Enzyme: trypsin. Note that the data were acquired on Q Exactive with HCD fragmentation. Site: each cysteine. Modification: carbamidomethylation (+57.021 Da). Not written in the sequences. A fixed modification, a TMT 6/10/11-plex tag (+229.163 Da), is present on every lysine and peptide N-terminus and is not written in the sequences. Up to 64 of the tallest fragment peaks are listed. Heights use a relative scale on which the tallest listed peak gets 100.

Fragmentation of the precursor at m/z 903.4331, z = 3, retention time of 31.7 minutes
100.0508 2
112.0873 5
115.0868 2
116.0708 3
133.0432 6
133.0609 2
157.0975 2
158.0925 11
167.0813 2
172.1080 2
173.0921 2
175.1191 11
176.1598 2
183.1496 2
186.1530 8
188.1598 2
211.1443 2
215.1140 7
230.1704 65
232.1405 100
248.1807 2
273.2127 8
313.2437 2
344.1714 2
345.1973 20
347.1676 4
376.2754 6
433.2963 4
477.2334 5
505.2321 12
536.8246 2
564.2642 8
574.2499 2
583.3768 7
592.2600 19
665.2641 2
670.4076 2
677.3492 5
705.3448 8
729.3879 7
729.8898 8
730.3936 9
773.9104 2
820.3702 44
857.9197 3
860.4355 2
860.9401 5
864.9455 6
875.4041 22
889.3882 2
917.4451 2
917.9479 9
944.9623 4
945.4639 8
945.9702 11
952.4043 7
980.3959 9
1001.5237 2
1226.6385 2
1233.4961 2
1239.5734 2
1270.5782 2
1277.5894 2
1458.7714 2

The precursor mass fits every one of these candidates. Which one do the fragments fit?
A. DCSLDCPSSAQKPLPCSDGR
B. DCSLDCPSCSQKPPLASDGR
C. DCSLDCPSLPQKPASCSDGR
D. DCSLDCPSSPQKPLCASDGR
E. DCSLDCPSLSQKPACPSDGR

D
Ion matches (b and y): 12 for A, 11 for B, 12 for C, 15 for D and 12 for E.

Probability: 0.99
Peak labels:
232.1405 → y2
230.1704 → cleaved tag
820.3702 → b5
875.4041 → y8
345.1973 → b1
592.2600 → b3
505.2321 → b2
945.9702 → y15++ 13C2
158.0925 → y1-NH3
175.1191 → y1
980.3959 → b6
730.3936 → y11++ 13C2
945.4639 → y15++ 13C
705.3448 → b4
564.2642 → a3
729.8898 → y11++ 13C
583.3768 → internal-PQK
215.1140 → y2-NH3
729.3879 → y11++
952.4043 → a6
133.0432 → Imm-C(cam)
864.9455 → y14++
477.2334 → a2
677.3492 → a4
112.0873 → Imm-R-NH3
347.1676 → y3
944.9623 → y15++
665.2641 → y6
211.1443 → internal-PL
574.2499 → b3-H2O
183.1496 → internal-PL-CO
917.4451 → b12++
670.4076 → internal-SPQK